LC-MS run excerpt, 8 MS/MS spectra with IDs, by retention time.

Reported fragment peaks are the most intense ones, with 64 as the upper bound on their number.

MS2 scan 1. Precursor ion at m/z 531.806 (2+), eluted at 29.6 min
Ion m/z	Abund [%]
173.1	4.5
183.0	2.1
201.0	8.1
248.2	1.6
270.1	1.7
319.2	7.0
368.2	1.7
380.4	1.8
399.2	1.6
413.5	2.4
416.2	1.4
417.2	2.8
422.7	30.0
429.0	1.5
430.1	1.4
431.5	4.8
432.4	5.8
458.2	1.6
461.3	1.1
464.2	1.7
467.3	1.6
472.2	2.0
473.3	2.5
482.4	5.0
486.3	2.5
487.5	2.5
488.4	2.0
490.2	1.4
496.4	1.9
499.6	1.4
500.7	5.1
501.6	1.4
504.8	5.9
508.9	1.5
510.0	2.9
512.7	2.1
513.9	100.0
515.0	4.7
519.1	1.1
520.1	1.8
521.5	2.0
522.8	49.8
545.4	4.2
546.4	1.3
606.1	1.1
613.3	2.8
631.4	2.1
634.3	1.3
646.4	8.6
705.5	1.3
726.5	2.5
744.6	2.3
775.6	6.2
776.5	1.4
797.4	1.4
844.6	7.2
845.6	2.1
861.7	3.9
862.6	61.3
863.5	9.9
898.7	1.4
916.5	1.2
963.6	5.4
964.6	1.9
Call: VTSETIIATK (high, 99%)
Cleavages seen: 7 of 9 | Measured neutral mass: 1061.597 Da
Interpreted peaks: 173.1 -> a2, 183.0 -> b2-H2O, 201.0 -> b2, 319.2 -> y3, 417.2 -> b4, 422.7 -> y8-H2O++, 432.4 -> y4, 482.4 -> y9++, 522.8 -> precursor-H2O++, 545.4 -> y5, 546.4 -> y5 isotope, 613.3 -> b6-H2O, 631.4 -> b6, 646.4 -> y6, 726.5 -> b7-H2O, 744.6 -> b7, 775.6 -> y7, 776.5 -> y7 isotope, 844.6 -> y8-H2O, 862.6 -> y8, 863.5 -> y8 isotope, 963.6 -> y9, 964.6 -> y9 isotope

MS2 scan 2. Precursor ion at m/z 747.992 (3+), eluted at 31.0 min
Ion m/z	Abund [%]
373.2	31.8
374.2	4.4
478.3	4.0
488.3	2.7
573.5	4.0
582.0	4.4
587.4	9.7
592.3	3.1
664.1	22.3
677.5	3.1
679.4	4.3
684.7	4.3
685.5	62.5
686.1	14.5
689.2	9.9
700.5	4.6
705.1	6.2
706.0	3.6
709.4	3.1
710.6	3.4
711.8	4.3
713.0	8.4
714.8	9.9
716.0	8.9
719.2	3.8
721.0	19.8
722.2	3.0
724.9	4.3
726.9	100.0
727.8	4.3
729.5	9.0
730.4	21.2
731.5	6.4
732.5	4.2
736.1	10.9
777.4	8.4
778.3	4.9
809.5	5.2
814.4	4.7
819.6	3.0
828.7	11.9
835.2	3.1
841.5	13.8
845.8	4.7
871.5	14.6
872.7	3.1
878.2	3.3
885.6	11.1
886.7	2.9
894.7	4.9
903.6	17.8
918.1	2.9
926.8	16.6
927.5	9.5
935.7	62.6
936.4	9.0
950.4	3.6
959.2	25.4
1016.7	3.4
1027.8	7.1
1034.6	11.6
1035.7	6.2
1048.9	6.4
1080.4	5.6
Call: STHM(ox)TDEM(ox)DKYGNIVDPEK (high, 99%)
Cleavages seen: 13 of 18 | Measured neutral mass: 2240.954 Da
Interpreted peaks: 373.2 -> y3, 374.2 -> y3 isotope, 488.3 -> y4, 582.0 -> y10++, 587.4 -> y5, 685.5 -> y17+++, 689.2 -> b6, 700.5 -> y6, 713.0 -> y12++, 714.8 -> b12++, 777.4 -> y13++, 814.4 -> y7, 828.7 -> b14++, 871.5 -> y8, 872.7 -> y8 isotope, 885.6 -> y15++, 935.7 -> b16++, 959.2 -> y16++, 1034.6 -> y9, 1035.7 -> y9 isotope, 1080.4 -> b9

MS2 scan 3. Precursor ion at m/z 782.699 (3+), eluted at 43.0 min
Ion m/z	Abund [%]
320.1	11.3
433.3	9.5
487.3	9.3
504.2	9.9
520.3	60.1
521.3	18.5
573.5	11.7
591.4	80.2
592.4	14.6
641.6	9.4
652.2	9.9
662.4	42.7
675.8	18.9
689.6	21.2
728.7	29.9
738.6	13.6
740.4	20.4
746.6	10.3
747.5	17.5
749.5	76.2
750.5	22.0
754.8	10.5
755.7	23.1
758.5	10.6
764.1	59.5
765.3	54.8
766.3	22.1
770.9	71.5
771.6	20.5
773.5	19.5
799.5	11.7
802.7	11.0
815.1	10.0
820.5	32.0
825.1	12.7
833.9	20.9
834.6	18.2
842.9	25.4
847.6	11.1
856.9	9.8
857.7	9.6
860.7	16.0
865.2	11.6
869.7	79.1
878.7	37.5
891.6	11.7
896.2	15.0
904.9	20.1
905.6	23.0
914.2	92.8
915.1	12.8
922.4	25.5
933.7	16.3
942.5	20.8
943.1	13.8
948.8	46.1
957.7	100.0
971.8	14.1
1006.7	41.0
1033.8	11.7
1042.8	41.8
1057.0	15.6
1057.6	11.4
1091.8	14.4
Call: DFGIANTNSEKYDAASAAGGATSK (high, 99%)
Cleavages seen: 12 of 23 | Measured neutral mass: 2345.075 Da
Interpreted peaks: 320.1 -> b3, 433.3 -> b4, 504.2 -> b5 or y12++, 520.3 -> y6, 521.3 -> y6 isotope, 591.4 -> y7, 592.4 -> y7 isotope, 662.4 -> y8, 749.5 -> y9, 750.5 -> y9 isotope, 764.1 -> b14++, 799.5 -> b15++, 820.5 -> y10, 842.9 -> b16++, 865.2 -> y18++, 878.7 -> b17++, 891.6 -> y11, 914.2 -> b18++, 942.5 -> b19++, 957.7 -> y20++, 1006.7 -> b21++ or y12, 1042.8 -> y22++, 1057.0 -> b22++

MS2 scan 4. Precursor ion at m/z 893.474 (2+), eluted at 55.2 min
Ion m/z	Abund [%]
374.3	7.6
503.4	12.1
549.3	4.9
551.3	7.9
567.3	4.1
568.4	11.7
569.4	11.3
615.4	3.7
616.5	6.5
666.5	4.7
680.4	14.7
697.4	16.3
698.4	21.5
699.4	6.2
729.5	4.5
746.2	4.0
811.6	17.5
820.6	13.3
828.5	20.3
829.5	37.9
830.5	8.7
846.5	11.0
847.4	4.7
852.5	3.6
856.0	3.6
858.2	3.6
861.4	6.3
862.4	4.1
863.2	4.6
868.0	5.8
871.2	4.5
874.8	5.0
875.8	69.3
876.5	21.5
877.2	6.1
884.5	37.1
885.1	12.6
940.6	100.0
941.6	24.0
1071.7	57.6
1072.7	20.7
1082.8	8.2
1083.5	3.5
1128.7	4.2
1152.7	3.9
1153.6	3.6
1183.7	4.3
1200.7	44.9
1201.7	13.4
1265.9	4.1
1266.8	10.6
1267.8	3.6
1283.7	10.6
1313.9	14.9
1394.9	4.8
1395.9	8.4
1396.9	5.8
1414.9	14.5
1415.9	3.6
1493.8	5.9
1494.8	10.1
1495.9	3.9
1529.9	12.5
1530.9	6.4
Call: QKDTLEMPNLIEVQK (high, 99%)
Cleavages seen: 10 of 14 | Measured neutral mass: 1784.933 Da
Interpreted peaks: 374.3 -> y3, 503.4 -> y4, 568.4 -> b5-H2O, 616.5 -> y5, 697.4 -> b6-H2O, 698.4 -> b6-NH3, 699.4 -> b6-NH3 isotope, 729.5 -> y6, 820.6 -> b14++ or y14-H2O++, 828.5 -> b7-H2O, 829.5 -> y14++ or b7-NH3, 846.5 -> b7, 847.4 -> b7 isotope, 884.5 -> precursor-H2O++, 940.6 -> y8, 941.6 -> y8 isotope, 1071.7 -> y9, 1072.7 -> y9 isotope, 1152.7 -> b10-H2O, 1183.7 -> y10-NH3, 1200.7 -> y10, 1201.7 -> y10 isotope, 1265.9 -> b11-H2O, 1266.8 -> b11-NH3, 1267.8 -> b11-NH3 isotope, 1283.7 -> b11, 1313.9 -> y11, 1394.9 -> b12-H2O, 1414.9 -> y12, 1415.9 -> y12 isotope, 1493.8 -> b13-H2O, 1494.8 -> b13-NH3, 1495.9 -> b13-NH3 isotope, 1529.9 -> y13, 1530.9 -> y13 isotope

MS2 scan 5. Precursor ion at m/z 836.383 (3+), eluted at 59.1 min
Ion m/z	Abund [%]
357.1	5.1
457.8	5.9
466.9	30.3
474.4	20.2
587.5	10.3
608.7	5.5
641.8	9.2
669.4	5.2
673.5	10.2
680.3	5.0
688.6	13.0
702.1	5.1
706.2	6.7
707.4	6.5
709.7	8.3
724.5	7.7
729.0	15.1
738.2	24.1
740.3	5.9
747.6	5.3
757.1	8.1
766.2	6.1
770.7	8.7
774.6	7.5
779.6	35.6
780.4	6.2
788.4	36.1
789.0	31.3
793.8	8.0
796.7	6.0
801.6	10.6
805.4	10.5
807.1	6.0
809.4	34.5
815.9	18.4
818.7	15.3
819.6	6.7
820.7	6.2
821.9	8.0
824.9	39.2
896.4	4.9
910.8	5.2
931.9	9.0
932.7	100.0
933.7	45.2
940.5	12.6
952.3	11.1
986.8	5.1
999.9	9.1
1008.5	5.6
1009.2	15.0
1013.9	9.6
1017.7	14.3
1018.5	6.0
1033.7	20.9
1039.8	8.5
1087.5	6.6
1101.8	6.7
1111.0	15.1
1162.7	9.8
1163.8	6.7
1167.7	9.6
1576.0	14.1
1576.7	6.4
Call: SKTM(ox)FEEAM(ox)EEETPFTIGELR (high, 99%)
Cleavages seen: 7 of 20 | Measured neutral mass: 2506.127 Da
Interpreted peaks: 466.9 -> y8++, 474.4 -> y4, 587.5 -> y5, 673.5 -> b11++, 688.6 -> y6, 702.1 -> y12-H2O++, 729.0 -> b12-H2O++, 738.2 -> b12++, 779.6 -> b13-H2O++, 788.4 -> b13++, 910.8 -> b15++, 932.7 -> y8, 933.7 -> y8 isotope, 940.5 -> b8, 952.3 -> b16-H2O++, 1013.9 -> y17-H2O++, 1017.7 -> b17++, 1033.7 -> y9, 1162.7 -> y10, 1163.8 -> y10 isotope

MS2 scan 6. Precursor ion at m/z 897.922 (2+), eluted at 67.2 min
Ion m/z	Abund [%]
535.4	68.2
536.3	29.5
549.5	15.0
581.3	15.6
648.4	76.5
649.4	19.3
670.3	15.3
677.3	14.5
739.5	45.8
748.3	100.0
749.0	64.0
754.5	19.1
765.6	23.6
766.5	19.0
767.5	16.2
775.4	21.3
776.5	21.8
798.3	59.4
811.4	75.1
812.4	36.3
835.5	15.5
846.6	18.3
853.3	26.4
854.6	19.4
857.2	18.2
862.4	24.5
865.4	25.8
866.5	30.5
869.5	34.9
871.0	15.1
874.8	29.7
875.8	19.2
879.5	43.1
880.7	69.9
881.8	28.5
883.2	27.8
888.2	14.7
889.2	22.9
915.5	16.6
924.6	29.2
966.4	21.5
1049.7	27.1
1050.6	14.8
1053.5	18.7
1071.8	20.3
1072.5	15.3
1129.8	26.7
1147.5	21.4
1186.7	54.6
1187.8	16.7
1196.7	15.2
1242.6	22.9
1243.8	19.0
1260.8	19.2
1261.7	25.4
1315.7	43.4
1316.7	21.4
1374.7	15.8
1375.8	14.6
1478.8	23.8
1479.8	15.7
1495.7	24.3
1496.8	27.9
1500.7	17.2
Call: SGTAYEDM(ox)LYLNFVR (high, 99%)
Cleavages seen: 10 of 14 | Measured neutral mass: 1793.829 Da
Interpreted peaks: 535.4 -> y4, 536.3 -> y4 isotope, 581.3 -> a6, 648.4 -> y5, 649.4 -> y5 isotope, 775.4 -> y12++, 811.4 -> y6, 812.4 -> y6 isotope, 853.3 -> b8-H2O, 854.6 -> y14++, 889.2 -> precursor-H2O++, 924.6 -> y7, 966.4 -> b9-H2O, 1147.5 -> b10, 1186.7 -> y9, 1187.8 -> y9 isotope, 1242.6 -> b11-H2O, 1315.7 -> y10, 1316.7 -> y10 isotope, 1374.7 -> b12, 1375.8 -> b12 isotope, 1478.8 -> y11, 1479.8 -> y11 isotope

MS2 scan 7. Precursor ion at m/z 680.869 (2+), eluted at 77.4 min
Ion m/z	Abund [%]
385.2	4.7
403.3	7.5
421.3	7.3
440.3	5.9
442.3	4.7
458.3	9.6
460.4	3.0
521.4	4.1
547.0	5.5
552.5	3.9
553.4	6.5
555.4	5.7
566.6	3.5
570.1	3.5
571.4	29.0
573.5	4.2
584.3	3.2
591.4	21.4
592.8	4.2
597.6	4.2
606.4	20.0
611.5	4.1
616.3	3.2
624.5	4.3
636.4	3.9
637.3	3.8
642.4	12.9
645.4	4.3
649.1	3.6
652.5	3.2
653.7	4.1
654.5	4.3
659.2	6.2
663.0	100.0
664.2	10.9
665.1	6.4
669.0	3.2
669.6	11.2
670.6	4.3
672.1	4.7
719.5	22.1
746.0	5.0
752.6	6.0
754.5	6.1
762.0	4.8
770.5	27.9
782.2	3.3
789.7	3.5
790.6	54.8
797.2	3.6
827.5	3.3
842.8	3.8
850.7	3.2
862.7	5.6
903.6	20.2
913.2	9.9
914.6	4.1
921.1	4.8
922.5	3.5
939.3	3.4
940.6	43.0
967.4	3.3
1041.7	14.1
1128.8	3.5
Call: VSAAEIAQGITSTI (high, 99%)
Cleavages seen: 8 of 13 | Measured neutral mass: 1359.723 Da
Interpreted peaks: 403.3 -> y4-H2O, 421.3 -> y4, 440.3 -> b5-H2O, 458.3 -> b5, 553.4 -> b6-H2O, 571.4 -> b6, 591.4 -> y6, 624.5 -> b7-H2O, 642.4 -> b7, 719.5 -> y7, 770.5 -> b8, 790.6 -> y8, 827.5 -> b9, 903.6 -> y9, 922.5 -> b10-H2O, 940.6 -> b10, 1041.7 -> b11, 1128.8 -> b12

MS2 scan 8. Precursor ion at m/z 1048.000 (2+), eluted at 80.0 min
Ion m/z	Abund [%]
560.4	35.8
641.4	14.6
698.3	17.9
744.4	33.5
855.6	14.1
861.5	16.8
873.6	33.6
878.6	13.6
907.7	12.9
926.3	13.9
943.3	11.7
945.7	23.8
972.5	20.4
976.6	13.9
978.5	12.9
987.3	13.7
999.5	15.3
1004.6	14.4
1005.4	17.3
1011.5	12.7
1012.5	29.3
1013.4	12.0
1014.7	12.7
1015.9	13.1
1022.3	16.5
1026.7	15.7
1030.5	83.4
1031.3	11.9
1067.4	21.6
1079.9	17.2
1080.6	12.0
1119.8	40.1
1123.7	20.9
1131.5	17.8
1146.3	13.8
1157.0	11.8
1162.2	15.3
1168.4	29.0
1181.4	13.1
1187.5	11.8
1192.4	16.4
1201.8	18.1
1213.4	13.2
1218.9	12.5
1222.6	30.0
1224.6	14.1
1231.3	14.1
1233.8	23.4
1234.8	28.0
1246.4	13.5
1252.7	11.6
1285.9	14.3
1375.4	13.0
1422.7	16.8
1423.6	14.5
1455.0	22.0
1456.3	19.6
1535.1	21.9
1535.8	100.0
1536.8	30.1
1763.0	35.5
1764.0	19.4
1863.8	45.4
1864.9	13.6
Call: (pyro)-QDITAEGYDFVEAINLTGR (high, 99%)
Cleavages seen: 12 of 18 | Measured neutral mass: 2093.985 Da
Interpreted peaks: 560.4 -> y5, 641.4 -> b6, 698.3 -> b7, 744.4 -> y7, 855.6 -> y8-H2O, 861.5 -> b8, 873.6 -> y8, 878.6 -> y16++, 972.5 -> y9, 976.6 -> b9, 1119.8 -> y10, 1123.7 -> b10, 1222.6 -> b11, 1234.8 -> y11, 1422.7 -> b13, 1423.6 -> b13 isotope, 1455.0 -> y13, 1535.8 -> b14, 1536.8 -> b14 isotope, 1763.0 -> b16, 1764.0 -> b16 isotope, 1863.8 -> b17, 1864.9 -> b17 isotope

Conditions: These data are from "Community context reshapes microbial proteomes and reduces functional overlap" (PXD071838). For digestion, trypsin was used. Peptide fragmentation: CID. MS2 resolution: low (0.5 m/z tolerance).